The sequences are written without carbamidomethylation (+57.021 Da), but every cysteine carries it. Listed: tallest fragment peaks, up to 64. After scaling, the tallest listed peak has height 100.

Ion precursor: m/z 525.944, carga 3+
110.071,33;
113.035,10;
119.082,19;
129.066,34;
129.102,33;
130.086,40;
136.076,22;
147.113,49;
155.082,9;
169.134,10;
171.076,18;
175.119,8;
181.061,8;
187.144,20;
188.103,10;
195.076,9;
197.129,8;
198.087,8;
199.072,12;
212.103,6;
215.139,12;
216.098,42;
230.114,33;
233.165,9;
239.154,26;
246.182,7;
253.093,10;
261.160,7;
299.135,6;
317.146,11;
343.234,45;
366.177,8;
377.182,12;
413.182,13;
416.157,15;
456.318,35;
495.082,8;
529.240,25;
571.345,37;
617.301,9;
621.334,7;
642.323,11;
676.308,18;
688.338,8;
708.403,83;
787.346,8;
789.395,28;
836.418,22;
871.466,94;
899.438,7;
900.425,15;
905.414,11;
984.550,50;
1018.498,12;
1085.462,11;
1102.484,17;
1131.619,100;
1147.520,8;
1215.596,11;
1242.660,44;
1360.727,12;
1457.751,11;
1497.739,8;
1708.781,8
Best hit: TNTQFLYHDLPVK
Confidence: very strong, 99%
Lower-ranked matches: none found
Chemical formula: C73H110N18O21 | Monoisotopic mass: 1574.8093 Da | Bond coverage: 11 of 12 | Measured neutral mass: 1574.810 Da
Peak labels: 1131.619 y9, 871.466 y7, 708.403 y6, 984.550 y8, 147.113 y1, 343.234 y3, 1242.660 y10-NH3, 216.098 b2, 130.086 y1-NH3, 571.345 y5, 456.318 y4, 230.114 int TQ, 129.102 y1-H2O, 110.071 Imm-H, 529.240 int LYHD, 136.076 Imm-Y, 416.157 int YHD, 377.182 int TQF, 199.072 b2-NH3, 1360.727 y11, 317.146 b3, 1457.751 y12-NH3, 169.134 int PV-CO, 253.093 int HD, 188.103 a2, 233.165 int FL-CO, 617.301 b10^2, 198.087 b2-H2O, 197.129 int PV, 366.177 int HDL, 246.182 y2, 621.334 y10-H2O^2, 261.160 int FL, 299.135 b3-H2O, 212.103 int TQ-H2O

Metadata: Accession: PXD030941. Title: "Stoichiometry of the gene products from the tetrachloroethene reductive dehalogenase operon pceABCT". Proteolysis was carried out with trypsin. Measured on Orbitrap Exploris 480.